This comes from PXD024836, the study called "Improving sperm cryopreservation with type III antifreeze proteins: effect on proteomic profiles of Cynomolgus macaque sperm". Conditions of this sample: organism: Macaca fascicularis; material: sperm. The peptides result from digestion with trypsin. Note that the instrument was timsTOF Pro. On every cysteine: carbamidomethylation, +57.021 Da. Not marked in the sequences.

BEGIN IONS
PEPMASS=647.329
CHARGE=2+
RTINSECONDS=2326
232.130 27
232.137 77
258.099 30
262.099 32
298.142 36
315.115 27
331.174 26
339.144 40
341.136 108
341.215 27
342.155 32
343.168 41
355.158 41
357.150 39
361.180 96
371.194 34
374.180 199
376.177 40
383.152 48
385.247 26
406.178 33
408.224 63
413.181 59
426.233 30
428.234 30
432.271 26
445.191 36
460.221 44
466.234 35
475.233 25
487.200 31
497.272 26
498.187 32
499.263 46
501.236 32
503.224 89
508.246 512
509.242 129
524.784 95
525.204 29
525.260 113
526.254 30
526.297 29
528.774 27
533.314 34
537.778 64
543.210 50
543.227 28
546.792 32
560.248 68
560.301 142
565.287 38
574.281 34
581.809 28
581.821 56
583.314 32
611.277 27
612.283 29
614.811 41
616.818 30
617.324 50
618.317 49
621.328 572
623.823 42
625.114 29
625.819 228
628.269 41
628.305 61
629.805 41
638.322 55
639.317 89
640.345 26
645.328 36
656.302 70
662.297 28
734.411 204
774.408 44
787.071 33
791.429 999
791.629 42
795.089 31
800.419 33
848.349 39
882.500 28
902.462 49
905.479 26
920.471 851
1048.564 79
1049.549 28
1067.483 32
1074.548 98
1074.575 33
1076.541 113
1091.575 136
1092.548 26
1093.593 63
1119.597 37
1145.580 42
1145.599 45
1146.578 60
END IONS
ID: MAK(carb)EGLLFEGR
Confidence: 75%
Could also be: (carb)-MAKEGLLFEGR (prob. 10%)
Positional isomers that this scan does not fully resolve.
Precursor neutral mass: 1292.643 Da
Peak identities (top candidate):
y2 232.137
y3 361.180
y4 508.246
y5 621.328
y6 734.411
y7 791.429
y8 920.471
y9 1091.575
y10(2+) 581.809
b3 374.180
b4 503.224
b5 560.248
y3-18 343.168
y7-17 774.408
y8-18 902.462
y9-17 1074.548
y9-17(2+) 537.778
y10-17 1145.599
b3-17 357.150
b5-17 543.210
b6-17 656.302
prec-18(2+) 638.322